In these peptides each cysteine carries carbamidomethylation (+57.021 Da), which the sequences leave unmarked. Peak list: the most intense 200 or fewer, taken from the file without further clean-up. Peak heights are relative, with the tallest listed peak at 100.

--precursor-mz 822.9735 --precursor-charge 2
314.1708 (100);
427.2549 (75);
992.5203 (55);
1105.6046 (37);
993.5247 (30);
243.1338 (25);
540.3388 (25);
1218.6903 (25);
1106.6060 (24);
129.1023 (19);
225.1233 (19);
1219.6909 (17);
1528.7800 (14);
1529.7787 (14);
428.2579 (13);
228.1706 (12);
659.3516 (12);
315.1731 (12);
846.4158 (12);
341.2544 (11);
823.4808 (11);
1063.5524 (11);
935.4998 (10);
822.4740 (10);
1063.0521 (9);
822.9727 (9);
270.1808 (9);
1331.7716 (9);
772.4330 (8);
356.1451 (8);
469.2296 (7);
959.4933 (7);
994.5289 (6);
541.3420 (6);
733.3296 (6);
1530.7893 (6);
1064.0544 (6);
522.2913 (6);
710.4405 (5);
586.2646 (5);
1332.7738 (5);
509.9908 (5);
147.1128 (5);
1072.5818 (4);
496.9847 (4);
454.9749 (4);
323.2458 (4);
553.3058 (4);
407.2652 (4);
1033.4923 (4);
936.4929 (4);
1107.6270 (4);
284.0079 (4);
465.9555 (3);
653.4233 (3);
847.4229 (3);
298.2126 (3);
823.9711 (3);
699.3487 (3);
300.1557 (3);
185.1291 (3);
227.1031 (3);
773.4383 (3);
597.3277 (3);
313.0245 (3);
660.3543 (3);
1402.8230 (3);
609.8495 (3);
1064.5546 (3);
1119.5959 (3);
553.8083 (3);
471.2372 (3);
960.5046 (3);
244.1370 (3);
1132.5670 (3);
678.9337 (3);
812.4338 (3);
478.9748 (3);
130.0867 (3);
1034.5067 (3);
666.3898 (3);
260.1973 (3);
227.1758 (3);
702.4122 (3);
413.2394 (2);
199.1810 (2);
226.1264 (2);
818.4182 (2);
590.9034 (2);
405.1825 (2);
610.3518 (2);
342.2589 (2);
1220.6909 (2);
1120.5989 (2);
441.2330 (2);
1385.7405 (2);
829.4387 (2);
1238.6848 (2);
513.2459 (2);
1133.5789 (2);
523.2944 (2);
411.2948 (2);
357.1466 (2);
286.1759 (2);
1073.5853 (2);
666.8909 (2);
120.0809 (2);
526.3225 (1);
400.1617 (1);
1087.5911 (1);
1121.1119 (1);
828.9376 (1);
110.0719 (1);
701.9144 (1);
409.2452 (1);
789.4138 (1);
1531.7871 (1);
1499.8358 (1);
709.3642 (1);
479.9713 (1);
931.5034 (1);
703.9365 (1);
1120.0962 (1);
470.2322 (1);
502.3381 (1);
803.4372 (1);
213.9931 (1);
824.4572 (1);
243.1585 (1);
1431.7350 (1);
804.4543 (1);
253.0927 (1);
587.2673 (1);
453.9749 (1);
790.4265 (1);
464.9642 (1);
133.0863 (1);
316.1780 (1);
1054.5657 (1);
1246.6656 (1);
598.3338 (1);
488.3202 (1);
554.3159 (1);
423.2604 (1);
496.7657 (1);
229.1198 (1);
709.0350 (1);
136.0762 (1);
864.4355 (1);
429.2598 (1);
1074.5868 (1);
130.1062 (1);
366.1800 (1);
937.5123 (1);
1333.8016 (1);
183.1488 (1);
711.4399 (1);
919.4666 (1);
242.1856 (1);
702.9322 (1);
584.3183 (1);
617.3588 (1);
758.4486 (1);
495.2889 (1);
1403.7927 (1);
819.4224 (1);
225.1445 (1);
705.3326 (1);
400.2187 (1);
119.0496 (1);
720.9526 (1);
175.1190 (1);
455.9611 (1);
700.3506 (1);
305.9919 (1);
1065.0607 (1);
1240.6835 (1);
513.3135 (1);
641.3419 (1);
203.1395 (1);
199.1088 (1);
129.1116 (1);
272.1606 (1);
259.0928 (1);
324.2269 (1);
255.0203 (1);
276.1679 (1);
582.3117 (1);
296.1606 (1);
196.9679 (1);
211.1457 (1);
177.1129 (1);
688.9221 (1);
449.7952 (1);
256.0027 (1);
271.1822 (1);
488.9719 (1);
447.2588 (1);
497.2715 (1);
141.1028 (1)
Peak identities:
147.1128: y(1) +K
260.1973: y(2) +L
407.2652: y(3) +F
522.2913: y(4) +D
659.3516: y(5) +H
772.4330: y(6) +L
935.4998: y(7) +Y
992.5203: y(8) +G
496.7657: y(8)²⁺
1105.6046: y(9) +L
553.3058: y(9)²⁺
1218.6903: y(10) +L
609.8495: y(10)²⁺
1331.7716: y(11) +L
666.3898: y(11)²⁺
701.9144: y(12)²⁺ +A
758.4486: y(13)²⁺ +L
243.1338: b(2) +(+42.01)-SL
314.1708: b(3) +A
427.2549: b(4) +L
540.3388: b(5) +L
653.4233: b(6) +L
710.4405: b(7) +G
1238.6848: b(11)
1385.7405: b(12) +F
129.1023: y(1)-H2O
130.0867: y(1)-NH3
242.1856: y(2)-H2O
641.3419: y(5)-H2O
1087.5911: y(9)-H2O
225.1233: b(2)-H2O
296.1606: b(3)-H2O
409.2452: b(4)-H2O
286.1759: a(3)
822.9727: p²⁺
185.1291: internal LA
199.1810: internal LL-CO
227.1758: internal LL
253.0927: internal HD
298.2126: internal LAL
366.1800: internal LHD
400.1617: internal HDF
411.2948: internal LALL
447.2588: internal LLGY
471.2372: internal GYLH
513.2459: internal LHDF
110.0719: imm. H
120.0809: imm. F
136.0762: imm. Y
130.1062: y(1)-H2O 13C
226.1264: b(2)-H2O 13C
244.1370: b(2) 13C
315.1731: b(3) 13C
316.1780: b(3) 13C2
428.2579: b(4) 13C
429.2598: b(4) 13C2
497.2715: y(8)²⁺ 13C
523.2944: y(4) 13C
541.3420: b(5) 13C
553.8083: y(9)²⁺ 13C
610.3518: y(10)²⁺ 13C
660.3543: y(5) 13C
666.8909: y(11)²⁺ 13C
711.4399: b(7) 13C
773.4383: y(6) 13C
823.4808: p²⁺ 13C
993.5247: y(8) 13C
994.5289: y(8) 13C2
1106.6060: y(9) 13C
1219.6909: y(10) 13C
1220.6909: y(10) 13C2
1332.7738: y(11) 13C
Match: (+42.01)-SLALLLGYLHDFLK (firm)
Mods: acetylation on the N-terminus | Theoretical neutral mass: 1643.9287 Da | Mass error: +2.3 ppm | Intensity explained: 67% | Protein match: Mortality factor 4-like protein 2 (MORF4L2, Q15014) | Position in protein: 248-261 | Organism: Homo sapiens | Observed mass: 1643.932 Da | Order not fixed by the main ion series: none
Probably co-isolated: VKIPEELKPWLVEDWDLVTR, 3+, precursor 822.45. Ions: y(1) 175.1190, b(2) 228.1706, y(2) 276.1679, b(3) 341.2544, y(4) 488.3202, y(8) 1033.4923, y(9) 1132.5670, y(11) 1431.7350, y(12) 1528.7800

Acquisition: Origin (species): Homo sapiens. The peptides come from proteins digested with trypsin. How were the ions fragmented? By HCD.